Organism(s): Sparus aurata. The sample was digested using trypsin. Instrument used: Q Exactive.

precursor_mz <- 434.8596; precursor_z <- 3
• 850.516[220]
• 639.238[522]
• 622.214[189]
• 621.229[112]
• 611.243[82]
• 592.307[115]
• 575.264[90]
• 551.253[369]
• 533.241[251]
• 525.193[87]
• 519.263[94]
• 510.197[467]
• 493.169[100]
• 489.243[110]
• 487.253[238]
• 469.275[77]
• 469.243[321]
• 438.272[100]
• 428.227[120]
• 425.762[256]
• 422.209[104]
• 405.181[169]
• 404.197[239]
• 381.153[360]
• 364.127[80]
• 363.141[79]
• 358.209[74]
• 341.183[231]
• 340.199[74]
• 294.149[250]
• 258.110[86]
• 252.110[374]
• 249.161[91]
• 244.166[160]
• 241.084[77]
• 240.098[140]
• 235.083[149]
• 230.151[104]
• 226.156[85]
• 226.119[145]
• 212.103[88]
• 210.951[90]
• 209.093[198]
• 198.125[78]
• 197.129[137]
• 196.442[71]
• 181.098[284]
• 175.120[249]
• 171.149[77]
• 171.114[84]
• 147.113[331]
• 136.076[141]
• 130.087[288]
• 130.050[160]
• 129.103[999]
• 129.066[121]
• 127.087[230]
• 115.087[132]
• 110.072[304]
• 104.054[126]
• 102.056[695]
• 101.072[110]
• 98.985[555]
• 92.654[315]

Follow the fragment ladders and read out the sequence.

The precursor has m/z 434.8596 and charge 3+, which gives a neutral mass of 1301.557 Da.

From a start of water plus a proton (19.018), the y ions read from the C-terminal end:
y1 147.113: +128.095 = K
y2 294.149: +147.036 = M(+15.99)
y3 422.209: +128.060 = Q
y4 551.253: +129.044 = E
From the final y ion to the full peptide (MH+): 751.31 = an open gap

The b ladder begins at 1.007 (a proton) and is read from the N-terminus:
b2 252.110: +251.103 = a gap that could be H + N
b3 381.153: +129.043 = E
b4 510.197: +129.044 = E
b5 639.238: +129.041 = E

From b 639.238, y 551.253 and the neutral mass: 113.08 = L/I

Together the steps give <251.103>EEELEQM(ox)K, with each open stretch written as its mass. I and L are not distinguished.

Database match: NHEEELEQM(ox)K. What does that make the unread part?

Gap 251.103 -> NH (251.102)
Its calculated mass is 1301.556 Da, and the precursor gives 1301.557.

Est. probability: 99%
Peaks accounted for: 101.072 Imm-Q, 102.056 Imm-E, 104.054 Imm-M, 110.072 Imm-H, 129.103 y1-H2O, 130.087 y1-NH3, 147.113 y1, 230.151 y2-CH4SO, 235.083 b2-NH3, 252.110 b2, 294.149 y2, 358.209 y3-CH4SO, 363.141 b3-H2O, 364.127 b3-NH3, 381.153 b3, 404.197 y3-H2O, 405.181 y3-NH3, 422.209 y3, 487.253 y4-CH4SO, 493.169 b4-NH3, 510.197 b4, 525.193 internal-HEEE, 533.241 y4-H2O, 551.253 y4, 611.243 a5, 621.229 b5-H2O, 622.214 b5-NH3, 639.238 b5